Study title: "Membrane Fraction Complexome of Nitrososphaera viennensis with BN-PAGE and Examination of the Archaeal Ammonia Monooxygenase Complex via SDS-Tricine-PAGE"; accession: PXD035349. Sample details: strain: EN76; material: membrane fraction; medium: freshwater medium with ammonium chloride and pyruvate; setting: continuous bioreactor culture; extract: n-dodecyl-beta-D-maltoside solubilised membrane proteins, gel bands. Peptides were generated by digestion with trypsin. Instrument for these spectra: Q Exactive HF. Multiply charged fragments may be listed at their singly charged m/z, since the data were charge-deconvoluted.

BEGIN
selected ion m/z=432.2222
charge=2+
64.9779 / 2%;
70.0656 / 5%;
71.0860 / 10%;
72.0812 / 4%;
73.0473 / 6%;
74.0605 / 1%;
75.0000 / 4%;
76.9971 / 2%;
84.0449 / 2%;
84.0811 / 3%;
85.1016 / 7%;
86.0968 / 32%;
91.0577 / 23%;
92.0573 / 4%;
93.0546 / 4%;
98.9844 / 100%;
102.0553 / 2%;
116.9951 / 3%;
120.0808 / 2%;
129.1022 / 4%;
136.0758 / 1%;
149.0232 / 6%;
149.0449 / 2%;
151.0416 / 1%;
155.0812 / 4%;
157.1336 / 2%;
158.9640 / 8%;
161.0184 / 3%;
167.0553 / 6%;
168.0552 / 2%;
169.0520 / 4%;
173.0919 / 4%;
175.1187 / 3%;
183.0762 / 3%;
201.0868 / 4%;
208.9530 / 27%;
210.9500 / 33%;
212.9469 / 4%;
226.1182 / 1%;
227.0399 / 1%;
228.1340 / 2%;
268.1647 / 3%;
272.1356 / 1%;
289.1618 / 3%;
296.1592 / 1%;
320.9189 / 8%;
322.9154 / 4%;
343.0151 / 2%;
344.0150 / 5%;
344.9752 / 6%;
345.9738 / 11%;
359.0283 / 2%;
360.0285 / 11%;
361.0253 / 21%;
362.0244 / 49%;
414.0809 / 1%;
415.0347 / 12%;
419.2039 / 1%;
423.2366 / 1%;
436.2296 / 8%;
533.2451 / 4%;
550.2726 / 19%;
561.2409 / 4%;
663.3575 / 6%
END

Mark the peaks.
175.1187: y1 +R; 289.1618: y2 +N; 436.2296: y3 +F; 550.2726: y4 +N; 663.3575: y5 +I; 201.0868: b2 +EA; 272.1356: y2-NH3; 419.2039: y3-NH3; 533.2451: y4-NH3; 183.0762: b2-H2O; 296.1592: b3-H2O; 102.0553: a1; 173.0919: a2; 84.0449: E-H2O immonium; 86.0968: L/I immonium; 120.0808: F immonium

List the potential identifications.
EAINFNR
Certainty: 99%

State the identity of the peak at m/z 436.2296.
m/z 436.2296 is assigned as y3, that is, the last 3 residues (FNR), charge 1+.

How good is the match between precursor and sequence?
We calculate m/z 432.2221, so the error is +0.2 ppm.